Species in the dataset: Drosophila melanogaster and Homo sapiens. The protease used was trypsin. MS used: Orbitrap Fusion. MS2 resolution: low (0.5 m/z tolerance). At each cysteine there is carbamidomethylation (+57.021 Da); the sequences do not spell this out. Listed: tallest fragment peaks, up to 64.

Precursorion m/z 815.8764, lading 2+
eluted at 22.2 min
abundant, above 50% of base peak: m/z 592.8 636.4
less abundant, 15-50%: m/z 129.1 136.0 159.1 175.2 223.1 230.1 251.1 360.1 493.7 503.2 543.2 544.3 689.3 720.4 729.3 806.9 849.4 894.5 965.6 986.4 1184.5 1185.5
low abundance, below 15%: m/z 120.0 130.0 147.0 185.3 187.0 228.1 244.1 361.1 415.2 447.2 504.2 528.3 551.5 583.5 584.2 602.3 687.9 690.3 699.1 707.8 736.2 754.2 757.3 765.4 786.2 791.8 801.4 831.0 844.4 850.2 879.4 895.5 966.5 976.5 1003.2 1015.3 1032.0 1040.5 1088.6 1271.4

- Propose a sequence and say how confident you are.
  (ac)-MWSPTHCSVTVQR (near certain)

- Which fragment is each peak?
  592.8 [y10^2+]; 636.4 [y11^2+]; 493.7 [y8^2+]; 159.1 [immonium W]; 849.4 [y7]; 1184.5 [y10]; 806.9 [precursor-H2O^2+]; 360.1 [b2]; 689.3 [y6]; 1185.5 [y10 isotope]; 503.2 [y4]; 175.2 [y1]; 986.4 [y8]; 729.3 [y12^2+]; 602.3 [y5]; 447.2 [b3]; 850.2 [y7 isotope]; 690.3 [y6 isotope]; 504.2 [y4 isotope]; 361.1 [b2 isotope]

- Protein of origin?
  Rab11 interacting protein, isoform A (Rip11, Q9VWS3, Drosophila melanogaster), residues 1 to 13.

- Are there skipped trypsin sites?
  None.

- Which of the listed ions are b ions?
  b2 and b3.

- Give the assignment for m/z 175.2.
  That peak, m/z 175.2, is y1: the last residue (R), charge 1+.